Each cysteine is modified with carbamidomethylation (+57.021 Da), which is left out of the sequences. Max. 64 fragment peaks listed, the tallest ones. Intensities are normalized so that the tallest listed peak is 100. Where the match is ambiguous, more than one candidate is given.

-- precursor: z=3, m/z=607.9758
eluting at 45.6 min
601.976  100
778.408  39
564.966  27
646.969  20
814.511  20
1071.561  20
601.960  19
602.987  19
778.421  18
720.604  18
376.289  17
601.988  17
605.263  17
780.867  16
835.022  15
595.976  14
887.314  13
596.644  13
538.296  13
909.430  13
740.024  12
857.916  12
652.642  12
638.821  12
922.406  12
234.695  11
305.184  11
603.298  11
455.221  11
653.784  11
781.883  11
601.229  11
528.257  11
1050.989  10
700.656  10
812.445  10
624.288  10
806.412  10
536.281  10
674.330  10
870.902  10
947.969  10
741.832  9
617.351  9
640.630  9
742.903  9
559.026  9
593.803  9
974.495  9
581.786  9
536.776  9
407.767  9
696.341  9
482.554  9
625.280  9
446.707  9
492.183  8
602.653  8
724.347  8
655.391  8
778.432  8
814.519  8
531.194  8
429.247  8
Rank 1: EHADGLKPDLEEILDK
Confidence: strong, 90%
Mods: none
Theoretical neutral mass: 1820.9156 Da
Precursor mass error: -5.5 ppm
Matched intensity: 31%
Source protein: Transcription regulator TrmB N-terminal domain-containing protein (NEF87_001274, A0ABY6HQY6)
Organism: Candidatus Lokiarchaeum
Observed mass: 1820.906 Da
Order not shown by the fragments: D4-K7, D9-E11, E12-I13, L14-K16
Peak labels: 617.351 (y5), 974.495 (y8), 1071.561 (y9), 536.281 (y9^2), 742.903 (y13^2), 778.408 (y14^2), 564.966 (y15^3), 603.298 (b11^2), 724.347 (b13^2), 492.183 (b5-H2O), 605.263 (b6-H2O), 601.976 (prec-H2O^3)

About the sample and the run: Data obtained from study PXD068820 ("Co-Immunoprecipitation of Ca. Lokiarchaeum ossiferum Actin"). Species: Candidatus Lokiarchaeum ossiferum. Experimental condition: material: formaldehyde-crosslinked cell lysate; treatment: IgG beads (control); extract: immunoprecipitation, on-bead digest. Digestion of the proteins employed trypsin. Mass spectrometer: timsTOF HT.